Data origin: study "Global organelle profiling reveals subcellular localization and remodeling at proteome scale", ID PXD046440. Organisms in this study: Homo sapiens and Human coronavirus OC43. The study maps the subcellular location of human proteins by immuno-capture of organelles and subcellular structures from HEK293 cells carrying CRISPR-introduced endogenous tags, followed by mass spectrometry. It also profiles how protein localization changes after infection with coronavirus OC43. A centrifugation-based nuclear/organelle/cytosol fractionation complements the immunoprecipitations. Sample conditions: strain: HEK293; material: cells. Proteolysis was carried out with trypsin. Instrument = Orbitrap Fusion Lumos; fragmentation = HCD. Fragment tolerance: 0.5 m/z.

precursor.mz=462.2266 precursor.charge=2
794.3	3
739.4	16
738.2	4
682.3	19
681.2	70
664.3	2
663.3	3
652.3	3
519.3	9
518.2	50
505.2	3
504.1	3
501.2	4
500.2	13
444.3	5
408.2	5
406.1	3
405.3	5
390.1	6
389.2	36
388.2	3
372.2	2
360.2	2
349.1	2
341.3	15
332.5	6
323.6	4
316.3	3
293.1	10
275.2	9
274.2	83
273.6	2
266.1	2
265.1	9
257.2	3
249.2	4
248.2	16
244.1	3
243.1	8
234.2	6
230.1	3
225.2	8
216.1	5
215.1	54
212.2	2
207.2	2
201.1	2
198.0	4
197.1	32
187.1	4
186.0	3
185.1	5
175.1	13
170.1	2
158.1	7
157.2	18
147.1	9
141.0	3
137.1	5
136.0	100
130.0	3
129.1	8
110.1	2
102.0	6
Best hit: ELYEDVR (prob. 0.90); else QNYLEEK (prob. 0.05)
Different peptides fit this precursor.
Mods: none
Formula: C40H62N10O15
Mass error: -1.0 ppm
Bonds covered: 5 of 6
Observed mass: 922.439 Da
Order not fixed by the main ion series: E1-L2
Ion assignments, taking the likeliest candidate: 102.0 [a1], 136.0 [imm(Y)], 157.2 [y1-H2O], 175.1 [y1], 215.1 [a2], 243.1 [b2], 257.2 [y2-NH3], 274.2 [y2], 341.3 [y5(2+)], 372.2 [y3-NH3], 388.2 [b3-H2O], 389.2 [y3], 390.1 [y3 iso1], 500.2 [y4-H2O], 518.2 [y4], 519.3 [y4 iso1], 663.3 [y5-H2O], 681.2 [y5], 682.3 [y5 iso1]